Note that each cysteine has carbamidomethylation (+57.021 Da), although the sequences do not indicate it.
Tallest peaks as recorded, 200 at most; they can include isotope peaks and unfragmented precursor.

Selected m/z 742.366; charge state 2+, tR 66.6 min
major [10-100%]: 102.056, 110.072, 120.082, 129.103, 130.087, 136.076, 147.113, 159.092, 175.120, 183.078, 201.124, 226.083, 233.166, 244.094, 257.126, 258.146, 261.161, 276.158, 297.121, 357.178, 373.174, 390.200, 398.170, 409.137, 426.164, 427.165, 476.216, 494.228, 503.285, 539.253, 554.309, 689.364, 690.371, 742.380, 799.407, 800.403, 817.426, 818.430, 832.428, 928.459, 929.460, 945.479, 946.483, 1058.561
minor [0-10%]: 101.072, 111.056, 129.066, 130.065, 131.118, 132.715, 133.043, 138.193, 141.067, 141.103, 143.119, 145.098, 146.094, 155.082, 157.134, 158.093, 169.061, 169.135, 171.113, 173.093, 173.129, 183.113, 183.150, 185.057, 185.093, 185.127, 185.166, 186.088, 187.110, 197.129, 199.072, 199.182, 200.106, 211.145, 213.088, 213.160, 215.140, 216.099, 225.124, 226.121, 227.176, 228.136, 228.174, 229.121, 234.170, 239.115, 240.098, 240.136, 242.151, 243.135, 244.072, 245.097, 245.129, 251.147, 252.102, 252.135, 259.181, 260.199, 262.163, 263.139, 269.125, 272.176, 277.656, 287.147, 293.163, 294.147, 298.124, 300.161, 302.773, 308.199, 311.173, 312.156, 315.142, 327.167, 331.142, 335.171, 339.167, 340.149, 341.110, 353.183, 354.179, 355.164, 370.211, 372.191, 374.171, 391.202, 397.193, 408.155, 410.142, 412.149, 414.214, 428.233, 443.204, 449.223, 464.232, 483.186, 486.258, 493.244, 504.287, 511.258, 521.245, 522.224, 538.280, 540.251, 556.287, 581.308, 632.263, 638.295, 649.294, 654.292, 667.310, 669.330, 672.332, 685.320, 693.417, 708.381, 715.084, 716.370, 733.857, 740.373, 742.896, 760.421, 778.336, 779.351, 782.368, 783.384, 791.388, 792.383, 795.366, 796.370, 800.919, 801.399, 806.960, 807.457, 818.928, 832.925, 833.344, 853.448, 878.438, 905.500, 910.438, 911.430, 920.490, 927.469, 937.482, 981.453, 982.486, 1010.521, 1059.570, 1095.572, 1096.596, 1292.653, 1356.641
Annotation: 147.113 y(1); 276.158 y(2); 390.200 y(3); 503.285 y(4); 689.364 y(5); 817.426 y(6); 945.479 y(7); 1058.561 y(8); 183.078 b(2); 297.121 b(3); 426.164 b(4); 539.253 b(5); 667.310 b(6); 795.366 b(7); 981.453 b(8); 129.103 y(1)-H2O; 130.087 y(1)-NH3; 258.146 y(2)-H2O; 372.191 y(3)-H2O; 373.174 y(3)-NH3; 486.258 y(4)-NH3; 672.332 y(5)-NH3; 799.407 y(6)-H2O; 800.403 y(6)-NH3; 927.469 y(7)-H2O; 928.459 y(7)-NH3; 408.155 b(4)-H2O; 409.137 b(4)-NH3; 522.224 b(5)-NH3; 649.294 b(6)-H2O; 778.336 b(7)-NH3; 155.082 a(2); 269.125 a(3); 398.170 a(4); 733.857 prec-NH3++; 158.093 int. AN-CO; 186.088 int. AN; 215.140 int. EL-CO; 216.099 int. NE-CO; 225.124 int. EL-H2O; 226.083 int. NE-H2O; 228.136 int. IN; 242.151 int. LQ; 243.135 int. EL; 244.094 int. NE; 257.126 int. QQ; 339.167 int. NEL-H2O; 357.178 int. NEL; 370.211 int. LQQ; 414.214 int. WIN; 428.233 int. QWI; 443.204 int. QQW; 556.287 int. LQQW; 101.072 imm. Q; 102.056 imm. E; 159.092 imm. W; 245.097 int. NE iso1; 298.124 b(3) iso1; 391.202 y(3) iso1; 410.142 b(4)-NH3 iso1; 427.165 b(4) iso1; 504.287 y(4) iso1; 540.251 b(5) iso1; 690.371 y(5) iso1; 796.370 b(7) iso1; 801.399 y(6)-NH3 iso1; 818.430 y(6) iso1; 929.460 y(7)-NH3 iso1; 946.483 y(7) iso1; 1059.570 y(8) iso1
First choice: (pyro)-EANELQQWINEK
Probability: 75%
Precursor neutral mass: 1482.717 Da

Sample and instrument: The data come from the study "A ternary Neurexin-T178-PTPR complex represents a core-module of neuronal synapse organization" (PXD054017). The study covers Mus musculus and Rattus norvegicus. The sample was digested using trypsin. Fragment ions were generated by HCD.